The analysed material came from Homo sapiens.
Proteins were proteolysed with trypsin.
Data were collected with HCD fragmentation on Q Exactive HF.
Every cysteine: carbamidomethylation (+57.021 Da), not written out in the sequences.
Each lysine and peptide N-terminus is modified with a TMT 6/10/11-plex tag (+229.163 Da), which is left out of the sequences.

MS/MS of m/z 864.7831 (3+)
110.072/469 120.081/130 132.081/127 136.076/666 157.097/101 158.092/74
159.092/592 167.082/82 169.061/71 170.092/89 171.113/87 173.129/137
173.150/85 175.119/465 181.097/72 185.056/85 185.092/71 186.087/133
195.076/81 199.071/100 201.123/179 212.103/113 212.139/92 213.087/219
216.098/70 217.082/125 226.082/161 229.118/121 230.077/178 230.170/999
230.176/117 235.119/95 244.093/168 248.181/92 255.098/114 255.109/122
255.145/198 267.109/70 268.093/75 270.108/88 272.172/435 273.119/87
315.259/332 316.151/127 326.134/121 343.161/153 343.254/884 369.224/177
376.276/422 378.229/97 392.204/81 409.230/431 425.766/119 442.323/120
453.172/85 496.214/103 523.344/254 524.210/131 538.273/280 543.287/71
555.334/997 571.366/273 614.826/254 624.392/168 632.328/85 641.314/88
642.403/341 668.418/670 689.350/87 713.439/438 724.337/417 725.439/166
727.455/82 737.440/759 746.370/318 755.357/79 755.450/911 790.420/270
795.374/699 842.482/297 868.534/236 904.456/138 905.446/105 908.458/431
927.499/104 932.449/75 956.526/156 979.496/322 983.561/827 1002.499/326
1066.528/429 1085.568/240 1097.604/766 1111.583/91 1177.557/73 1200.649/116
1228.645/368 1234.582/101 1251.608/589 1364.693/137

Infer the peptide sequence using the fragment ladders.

The precursor ion (m/z 864.7831, charge 3+) has a neutral mass of 2591.327 Da.

y ions in order from the C-terminus, measured from water plus a proton (19.018):
y1 175.119: +156.101 = R
y2 272.172: +97.053 = P
y3 409.230: +137.058 = H
y4 538.273: +129.043 = E
y? 724.337: +186.064 = a gap, perhaps W, or A + D, or E + G
y? 795.374: +71.037 = A
y? 908.458: +113.084 = L/I
y? 979.496: +71.038 = A
y? 1066.528: +87.032 = S
y? 1251.608: +185.080 = a gap, perhaps A + N, or G + Q
y? 1364.693: +113.085 = L/I
What remains between the final y ion and the whole peptide (MH+)? 1227.64 = an unresolved gap

b ions in order from the N-terminus, measured from a proton (1.007):
b1 343.254: +342.247 = L/I with the terminal +229.16
b3 555.334: +212.080 = a gap, perhaps D + P
b4 668.418: +113.084 = L/I
b5 755.450: +87.032 = S
b6 868.534: +113.084 = L/I
b7 983.561: +115.027 = D
b8 1097.604: +114.043 = N
b9 1228.645: +131.041 = M

Sequence with mass gaps: L(212.080 Da)LSLDNML(185.080 Da)SALA(186.064 Da)EHPR. Mass does not tell L from I, so L stands for either.

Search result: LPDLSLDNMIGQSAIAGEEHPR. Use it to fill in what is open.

212.080 = PD (calculated 212.080)
185.080 = GQ (calculated 185.080)
186.064 = GE (calculated 186.064)
Peptide mass: 2591.322 Da (calculated).

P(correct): 0.99
Peak assignments:
  110.072 H immonium
  158.092 y1-NH3
  171.113 int(IG)
  173.129 int(LS-CO)
  175.119 y1
  185.092 int(PD-CO)
  186.087 int(GQ)
  201.123 int(LS)
  213.087 int(PD)
  216.098 int(QS)
  229.118 int(DL)
  230.077 int(DN)
  230.170 tag ion
  235.119 int(HP)
  255.109 int(GQS-H2O)
  255.145 y2-NH3
  267.109 int(EH)
  272.172 y2
  273.119 int(GQS)
  315.259 a1
  316.151 int(DLS)
  343.161 int(LDN)
  343.254 b1
  392.204 y3-NH3
  409.230 y3
  453.172 int(GEEH)
  538.273 y4
  555.334 b3
  641.314 int(PDLSLD)
  668.418 b4
  724.337 y6
  727.455 a5
  737.440 b5-H2O
  755.450 b5
  795.374 y7
  868.534 b6
  908.458 y8
  979.496 y9
  983.561 b7
  1066.528 y10
  1097.604 b8
  1177.557 y11-NH3
  1200.649 a9
  1228.645 b9
  1234.582 y12-NH3
  1251.608 y12
  1364.693 y13